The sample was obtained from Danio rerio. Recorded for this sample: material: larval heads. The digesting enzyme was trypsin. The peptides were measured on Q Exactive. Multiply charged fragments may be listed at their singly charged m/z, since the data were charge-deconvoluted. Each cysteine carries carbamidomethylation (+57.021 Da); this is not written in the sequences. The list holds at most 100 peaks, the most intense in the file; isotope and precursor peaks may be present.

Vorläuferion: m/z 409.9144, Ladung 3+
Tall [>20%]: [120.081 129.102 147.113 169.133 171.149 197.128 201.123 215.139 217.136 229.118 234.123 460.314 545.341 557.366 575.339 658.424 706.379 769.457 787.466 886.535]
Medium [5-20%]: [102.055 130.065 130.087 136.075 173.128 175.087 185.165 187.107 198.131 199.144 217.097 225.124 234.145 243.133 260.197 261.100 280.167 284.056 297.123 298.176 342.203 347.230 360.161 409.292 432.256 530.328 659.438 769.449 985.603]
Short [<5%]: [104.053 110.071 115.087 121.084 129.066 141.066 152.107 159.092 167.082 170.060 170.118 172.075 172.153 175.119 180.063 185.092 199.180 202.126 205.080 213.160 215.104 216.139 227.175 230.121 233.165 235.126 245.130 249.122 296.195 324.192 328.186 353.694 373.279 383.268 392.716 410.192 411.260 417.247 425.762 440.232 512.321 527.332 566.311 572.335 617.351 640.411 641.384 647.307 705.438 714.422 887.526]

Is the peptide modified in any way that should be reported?
No, nothing to report.

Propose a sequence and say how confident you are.
ELVVEIIREK
Assignment confidence: very strong, 99%

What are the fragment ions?
a1	102.055
y1-H2O	129.102
y2-NH3 2+	130.065
y1-NH3	130.087
y1	147.113
a2	215.139
b2-H2O	225.124
b2	243.133
b3-H2O	324.192
VVE internal	328.186
b3	342.203
y3	432.256
EIIR internal	512.321
y4-H2O	527.332
y4	545.341
y5-H2O	640.411
y5	658.424
y6-H2O	769.457
y6	787.466
y7	886.535
y8	985.603

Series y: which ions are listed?
y1, y3, y4, y5, y6, y7 and y8.